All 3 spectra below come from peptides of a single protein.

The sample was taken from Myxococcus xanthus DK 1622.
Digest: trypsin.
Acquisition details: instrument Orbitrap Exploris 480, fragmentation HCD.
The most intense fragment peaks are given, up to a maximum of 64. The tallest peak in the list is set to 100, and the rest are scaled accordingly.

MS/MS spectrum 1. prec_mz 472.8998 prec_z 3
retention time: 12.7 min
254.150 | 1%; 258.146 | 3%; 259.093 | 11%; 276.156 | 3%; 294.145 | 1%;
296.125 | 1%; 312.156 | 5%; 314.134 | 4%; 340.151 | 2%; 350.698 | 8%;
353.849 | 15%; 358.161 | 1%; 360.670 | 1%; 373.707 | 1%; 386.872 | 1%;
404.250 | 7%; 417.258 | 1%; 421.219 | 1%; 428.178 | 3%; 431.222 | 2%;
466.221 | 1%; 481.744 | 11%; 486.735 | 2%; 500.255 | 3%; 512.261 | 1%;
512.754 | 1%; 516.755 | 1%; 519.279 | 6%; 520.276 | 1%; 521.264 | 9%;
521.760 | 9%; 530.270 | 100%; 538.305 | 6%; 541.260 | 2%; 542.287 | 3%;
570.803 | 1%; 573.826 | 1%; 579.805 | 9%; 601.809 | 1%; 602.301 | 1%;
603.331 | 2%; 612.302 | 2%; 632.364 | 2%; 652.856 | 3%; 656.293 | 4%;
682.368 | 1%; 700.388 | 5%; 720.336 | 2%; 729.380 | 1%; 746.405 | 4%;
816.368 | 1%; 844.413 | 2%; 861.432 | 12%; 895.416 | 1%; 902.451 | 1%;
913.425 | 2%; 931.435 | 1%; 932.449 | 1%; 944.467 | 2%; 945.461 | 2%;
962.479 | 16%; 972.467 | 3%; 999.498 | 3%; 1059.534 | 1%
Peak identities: 276.156 is y2, 404.250 is y3, 519.279 is y4, 632.364 is y5, 746.405 is y6, 373.707 is y6^2, 861.432 is y7, 431.222 is y7^2, 962.479 is y8, 481.744 is y8^2, 1059.534 is y9, 530.270 is y9^2, 353.849 is y9^3, 579.805 is y10^2, 386.872 is y10^3, 259.093 is b2, 358.161 is b3, 258.146 is y2-H2O, 729.380 is y6-NH3, 844.413 is y7-NH3, 944.467 is y8-H2O, 945.461 is y8-NH3, 521.264 is y9-H2O^2, 521.760 is y9-NH3^2, 570.803 is y10-H2O^2, 340.151 is b3-H2O, 296.125 is int(PTD-H2O), 314.134 is int(PTD), 428.178 is int(PTDN), 541.260 is int(PTDNL), 656.293 is int(PTDNLD)
Shortlist:
1. EEVPTDNLDKEK: 99%

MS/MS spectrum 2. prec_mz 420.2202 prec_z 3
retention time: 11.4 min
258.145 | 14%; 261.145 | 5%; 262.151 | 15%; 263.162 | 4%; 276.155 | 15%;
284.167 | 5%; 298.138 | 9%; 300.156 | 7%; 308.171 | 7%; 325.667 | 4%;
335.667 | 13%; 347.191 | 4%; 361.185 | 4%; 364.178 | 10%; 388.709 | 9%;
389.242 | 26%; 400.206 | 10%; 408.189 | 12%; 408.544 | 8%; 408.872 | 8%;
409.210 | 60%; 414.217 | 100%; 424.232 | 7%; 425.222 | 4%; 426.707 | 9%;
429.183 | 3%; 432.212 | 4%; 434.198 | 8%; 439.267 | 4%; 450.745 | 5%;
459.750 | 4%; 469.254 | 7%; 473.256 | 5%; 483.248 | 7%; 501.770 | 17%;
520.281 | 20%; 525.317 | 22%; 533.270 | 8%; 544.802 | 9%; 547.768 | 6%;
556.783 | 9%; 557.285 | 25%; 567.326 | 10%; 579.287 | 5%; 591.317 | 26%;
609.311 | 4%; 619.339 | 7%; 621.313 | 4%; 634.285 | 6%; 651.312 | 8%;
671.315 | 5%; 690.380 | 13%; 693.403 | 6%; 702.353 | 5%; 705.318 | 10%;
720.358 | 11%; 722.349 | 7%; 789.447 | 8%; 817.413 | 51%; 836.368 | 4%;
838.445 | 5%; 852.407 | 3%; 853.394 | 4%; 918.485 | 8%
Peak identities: 276.155 is y2, 389.242 is y3, 520.281 is y4, 591.317 is y5, 720.358 is y6, 817.413 is y7, 409.210 is y7^2, 473.256 is y8^2, 501.770 is y9^2, 258.145 is y2-H2O, 702.353 is y6-H2O, 400.206 is y7-H2O^2, 557.285 is y10-NH3^2, 424.232 is b4-H2O, 261.145 is b5-H2O^2, 651.312 is b6-NH3, 325.667 is b6-H2O^2, 722.349 is b7-NH3, 361.185 is b7-H2O^2, 852.407 is b8-H2O, 853.394 is b8-NH3, 426.707 is b8-H2O^2, 483.248 is b9-H2O^2, 547.768 is b10-H2O^2, 414.217 is precursor-H2O^3, 298.138 is int(PEA), 429.183 is int(PEAM)
Shortlist:
1. QQGKPEAMLEK: 99%
Likely interfering peptide: AVAVEVAGGKTEK [z=3] - 619.339 is y6, 690.380 is y7, 789.447 is y8, 918.485 is y9

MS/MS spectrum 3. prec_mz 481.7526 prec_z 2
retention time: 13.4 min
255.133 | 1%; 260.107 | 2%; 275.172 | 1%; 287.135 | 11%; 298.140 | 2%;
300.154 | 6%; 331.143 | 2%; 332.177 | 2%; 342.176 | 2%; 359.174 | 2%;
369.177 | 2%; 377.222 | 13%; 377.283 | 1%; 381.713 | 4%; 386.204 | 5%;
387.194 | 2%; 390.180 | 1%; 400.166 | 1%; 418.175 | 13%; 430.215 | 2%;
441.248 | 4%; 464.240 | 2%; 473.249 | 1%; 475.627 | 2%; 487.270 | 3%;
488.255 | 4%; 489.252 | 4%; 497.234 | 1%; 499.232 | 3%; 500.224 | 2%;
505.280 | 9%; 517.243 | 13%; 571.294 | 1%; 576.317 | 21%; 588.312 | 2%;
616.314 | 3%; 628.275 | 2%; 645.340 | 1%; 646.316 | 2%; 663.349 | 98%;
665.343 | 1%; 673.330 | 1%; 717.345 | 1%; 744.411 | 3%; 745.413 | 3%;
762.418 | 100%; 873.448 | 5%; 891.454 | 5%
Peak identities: 377.222 is y3, 505.280 is y4, 576.317 is y5, 663.349 is y6, 332.177 is y6^2, 762.418 is y7, 381.713 is y7^2, 891.454 is y8, 300.154 is b3, 487.270 is y4-H2O, 488.255 is y4-NH3, 645.340 is y6-H2O, 744.411 is y7-H2O, 873.448 is y8-H2O, 369.177 is b4-H2O, 260.107 is int(QM), 287.135 is int(SAQ), 331.143 is int(AQM), 359.174 is int(QMV), 386.204 is int(VSAQ), 418.175 is int(SAQM), 430.215 is int(AQMV)
Shortlist:
1. AEVSAQMVK: 99%

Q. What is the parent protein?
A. Elongation factor Ts (tsf, Q1D1I0).

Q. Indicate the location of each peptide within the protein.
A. AEVSAQMVK (2-10), EEVPTDNLDKEK (112-123), QQGKPEAMLEK (132-142).

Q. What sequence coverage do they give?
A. A total of 32 of 217 residues (15%).